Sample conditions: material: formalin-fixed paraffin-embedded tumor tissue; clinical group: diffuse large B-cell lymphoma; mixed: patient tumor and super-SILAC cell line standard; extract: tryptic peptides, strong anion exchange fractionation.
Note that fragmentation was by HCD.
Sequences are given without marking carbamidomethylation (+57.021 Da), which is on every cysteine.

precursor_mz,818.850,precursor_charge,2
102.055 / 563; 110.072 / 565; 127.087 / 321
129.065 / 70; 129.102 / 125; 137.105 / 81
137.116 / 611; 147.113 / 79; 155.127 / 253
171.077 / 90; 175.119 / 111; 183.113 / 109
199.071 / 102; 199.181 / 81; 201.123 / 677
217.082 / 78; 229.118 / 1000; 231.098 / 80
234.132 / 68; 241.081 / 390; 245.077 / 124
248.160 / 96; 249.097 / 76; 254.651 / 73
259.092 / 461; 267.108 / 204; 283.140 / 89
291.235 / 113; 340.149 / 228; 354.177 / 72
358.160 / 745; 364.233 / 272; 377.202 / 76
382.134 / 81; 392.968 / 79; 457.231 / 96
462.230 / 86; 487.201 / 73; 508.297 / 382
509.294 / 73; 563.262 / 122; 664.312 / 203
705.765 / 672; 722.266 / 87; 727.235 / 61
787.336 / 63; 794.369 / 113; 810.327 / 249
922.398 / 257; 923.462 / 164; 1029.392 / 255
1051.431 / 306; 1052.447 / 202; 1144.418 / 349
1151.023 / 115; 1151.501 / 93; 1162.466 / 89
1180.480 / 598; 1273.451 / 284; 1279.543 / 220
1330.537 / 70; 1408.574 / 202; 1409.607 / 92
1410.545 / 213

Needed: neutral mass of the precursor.
The expression (m/z − 1.00728) × 2 evaluates to 1635.685 Da.

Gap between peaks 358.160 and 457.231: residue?
Gap: 99.071 | Match: valine (V) | Residue mass: 99.068

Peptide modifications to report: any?
Modifications to report: none.

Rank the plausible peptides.
VEEVEEEETGEETK
Estimated confidence: 0.90

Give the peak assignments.
147.113 -> y1, 248.160 -> y2, 377.202 -> y3, 563.262 -> y5, 664.312 -> y6, 922.398 -> y8, 1051.431 -> y9, 1180.480 -> y10, 1279.543 -> y11, 1408.574 -> y12, 229.118 -> b2, 358.160 -> b3, 457.231 -> b4, 129.102 -> y1-18, 1162.466 -> y10-18, 340.149 -> b3-18, 201.123 -> a2, 487.201 -> int(EEVE), 102.055 -> immonium E
Likely interfering peptide: IIHEDGYSEEECR, charge 2, m/z 818.85; its peaks: 175.119 -> y1, 364.233 -> b3, 1029.392 -> y8, 1144.418 -> y9, 1273.451 -> y10